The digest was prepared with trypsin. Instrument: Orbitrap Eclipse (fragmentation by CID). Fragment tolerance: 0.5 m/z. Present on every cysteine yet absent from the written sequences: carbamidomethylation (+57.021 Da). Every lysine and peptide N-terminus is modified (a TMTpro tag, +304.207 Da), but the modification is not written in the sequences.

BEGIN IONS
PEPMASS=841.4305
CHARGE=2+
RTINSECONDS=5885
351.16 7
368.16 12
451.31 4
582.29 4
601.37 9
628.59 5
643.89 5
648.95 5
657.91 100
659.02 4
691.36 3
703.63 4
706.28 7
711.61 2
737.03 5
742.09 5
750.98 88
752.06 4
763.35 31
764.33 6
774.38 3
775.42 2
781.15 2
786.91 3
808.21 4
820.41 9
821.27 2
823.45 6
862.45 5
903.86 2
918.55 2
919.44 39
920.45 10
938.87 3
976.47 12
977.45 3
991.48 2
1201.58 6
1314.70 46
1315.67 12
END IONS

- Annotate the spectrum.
  368.16 y2 +WY, 706.28 y5 +PQI, 763.35 y6 +G, 862.45 y7 +V, 991.48 y8 +E, 691.36 b3 +AWE, 820.41 b4 +E, 919.44 b5 +V, 976.47 b6 +G, 1201.58 b8 +PQ, 1314.70 b9 +I, 351.16 y2-17, 764.33 y6 isotope, 821.27 b4 isotope, 920.45 b5 isotope, 977.45 b6 isotope, 1315.67 b9 isotope

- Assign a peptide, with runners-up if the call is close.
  {"AWEEVGPQIWY": "99%"}

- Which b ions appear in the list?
  b3, b4, b5, b6, b8 and b9.

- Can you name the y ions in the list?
  y2, y5, y6, y7 and y8.